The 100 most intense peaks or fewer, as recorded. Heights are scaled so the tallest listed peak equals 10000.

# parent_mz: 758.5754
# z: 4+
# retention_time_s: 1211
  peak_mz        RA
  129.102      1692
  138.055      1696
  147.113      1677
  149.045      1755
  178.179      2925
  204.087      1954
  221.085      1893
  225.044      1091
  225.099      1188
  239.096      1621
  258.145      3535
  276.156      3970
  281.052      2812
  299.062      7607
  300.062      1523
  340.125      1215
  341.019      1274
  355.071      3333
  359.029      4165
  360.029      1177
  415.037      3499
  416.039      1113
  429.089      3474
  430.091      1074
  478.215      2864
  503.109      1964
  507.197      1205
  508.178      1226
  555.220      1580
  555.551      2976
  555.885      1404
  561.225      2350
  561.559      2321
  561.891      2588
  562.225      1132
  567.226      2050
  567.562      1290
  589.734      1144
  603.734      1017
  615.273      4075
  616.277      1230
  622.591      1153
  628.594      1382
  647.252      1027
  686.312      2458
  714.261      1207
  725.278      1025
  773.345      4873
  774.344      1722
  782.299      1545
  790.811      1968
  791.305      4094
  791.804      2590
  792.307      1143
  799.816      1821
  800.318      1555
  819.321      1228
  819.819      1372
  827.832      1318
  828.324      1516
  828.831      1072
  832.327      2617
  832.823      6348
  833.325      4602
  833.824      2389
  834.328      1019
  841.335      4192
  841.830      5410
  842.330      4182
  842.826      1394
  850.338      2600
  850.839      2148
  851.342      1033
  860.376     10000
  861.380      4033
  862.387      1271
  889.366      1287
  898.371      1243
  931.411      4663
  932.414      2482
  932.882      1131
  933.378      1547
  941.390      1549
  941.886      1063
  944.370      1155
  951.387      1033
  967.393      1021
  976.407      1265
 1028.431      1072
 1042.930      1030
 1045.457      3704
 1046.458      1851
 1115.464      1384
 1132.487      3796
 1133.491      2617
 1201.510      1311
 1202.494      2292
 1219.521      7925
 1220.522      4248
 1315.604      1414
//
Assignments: 129.102 [y1-H2O+], 147.113 [y1+], 225.099 [int HS], 258.145 [y2-H2O+], 276.156 [y2+], 340.125 [int HSD], 478.215 [y4+], 507.197 [b5-H2O+], 508.178 [b5-NH3+], 567.226 [b16+++], 567.562 [b16+++ 13C], 603.734 [b11-NH3++], 615.273 [y5+], 616.277 [y5+ 13C], 647.252 [b12-NH3++], 686.312 [y6+], 773.345 [y7+], 774.344 [y7+ 13C], 790.811 [b15-H2O++], 791.305 [b15-NH3++], 791.804 [b15-NH3++ 13C], 792.307 [b15-NH3++ 13C2], 799.816 [b15++], 800.318 [b15++ 13C], 841.335 [b16-H2O++], 841.830 [b16-NH3++], 842.330 [b16-NH3++ 13C], 842.826 [b16-NH3++ 13C2], 850.338 [b16++], 850.839 [b16++ 13C], 851.342 [b16++ 13C2], 860.376 [y8+], 861.380 [y8+ 13C], 862.387 [y8+ 13C2], 898.371 [b17-NH3++], 931.411 [y9+], 932.414 [y9+ 13C], 941.390 [b18-H2O++], 941.886 [b18-H2O++ 13C], 1028.431 [y10-NH3+], 1045.457 [y10+], 1046.458 [y10+ 13C], 1115.464 [y11-NH3+], 1132.487 [y11+], 1133.491 [y11+ 13C], 1201.510 [y12-H2O+], 1202.494 [y12-NH3+], 1219.521 [y12+], 1220.522 [y12+ 13C]
Interpretation: QGHSDSHYSSHSSSNTLSSNASSAHSDEK
ID confidence: 0.99
Mods: none; Formula: C119H179N41O53; Order not fixed by the main ion series: Q1-N15, S26-D27

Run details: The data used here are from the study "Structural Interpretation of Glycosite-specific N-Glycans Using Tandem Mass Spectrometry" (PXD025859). Conditions of this sample: organism: Mus musculus; material: brain; treatment: hexosaminidase. The proteins had been digested by trypsin. Instrument: Orbitrap Fusion Lumos (fragmentation by HCD).